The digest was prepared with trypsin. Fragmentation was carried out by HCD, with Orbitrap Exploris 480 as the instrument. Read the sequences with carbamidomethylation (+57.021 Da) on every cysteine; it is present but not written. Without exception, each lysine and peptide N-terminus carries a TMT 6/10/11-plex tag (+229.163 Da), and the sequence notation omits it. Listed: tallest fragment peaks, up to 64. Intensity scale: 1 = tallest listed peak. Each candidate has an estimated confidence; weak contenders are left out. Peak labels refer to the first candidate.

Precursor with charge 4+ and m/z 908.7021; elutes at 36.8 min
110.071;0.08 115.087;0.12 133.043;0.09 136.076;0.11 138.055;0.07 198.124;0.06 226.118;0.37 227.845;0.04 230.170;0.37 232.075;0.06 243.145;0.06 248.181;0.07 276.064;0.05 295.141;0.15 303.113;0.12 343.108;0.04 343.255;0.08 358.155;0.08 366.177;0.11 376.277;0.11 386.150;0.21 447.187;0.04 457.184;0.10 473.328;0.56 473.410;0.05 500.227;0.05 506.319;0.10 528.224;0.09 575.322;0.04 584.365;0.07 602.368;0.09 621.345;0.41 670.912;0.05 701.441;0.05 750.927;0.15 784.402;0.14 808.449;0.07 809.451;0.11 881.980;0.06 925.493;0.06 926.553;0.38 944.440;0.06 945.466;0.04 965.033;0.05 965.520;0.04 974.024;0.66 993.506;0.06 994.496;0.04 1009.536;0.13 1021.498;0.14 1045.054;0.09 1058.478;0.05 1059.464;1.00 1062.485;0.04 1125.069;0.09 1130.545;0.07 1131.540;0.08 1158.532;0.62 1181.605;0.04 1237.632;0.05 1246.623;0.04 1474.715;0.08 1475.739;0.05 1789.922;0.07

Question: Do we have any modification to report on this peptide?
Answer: Nope.

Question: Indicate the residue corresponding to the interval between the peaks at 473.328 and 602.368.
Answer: The residue matching the gap of 129.040 is glutamate (E), residue mass 129.043.

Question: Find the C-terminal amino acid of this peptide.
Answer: K = lysine.

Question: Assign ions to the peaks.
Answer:
376.277	y1 +K
473.328	y2 +P
602.368	y3 +E
701.441	y4 +V
926.553	y6 +PQ
670.912	y8++ +GK
750.927	y9++ +C
808.449	y10++ +D
881.980	y11++ +F
925.493	y12++ +S
974.024	y13++ +P
1009.536	y14++ +A
1045.054	y15++ +A
1125.069	y16++ +C
1237.632	y18++ +PQ
343.255	b1 +L
506.319	b2 +Y
621.345	b3 +D
784.402	b4 +Y
944.440	b5 +C
1059.464	b6 +D
1158.532	b7 +V
584.365	y3-H2O
965.033	y13-H2O++
965.520	y13-NH3++
1130.545	a7
198.124	internal-PQ-CO
226.118	internal-PQ
232.075	internal-CA
276.064	internal-CD
303.113	internal-CAA
386.150	internal-PQC
447.187	internal-PSFD
457.184	internal-PQCA
528.224	internal-PQCAA
133.043	imm. C(cam)
136.076	imm. Y
230.170	intact tag
1131.540	a7 isotope

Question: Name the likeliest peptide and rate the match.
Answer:
1. LYDYCDVPQCAAPSFDCGKPQVEPK | 0.99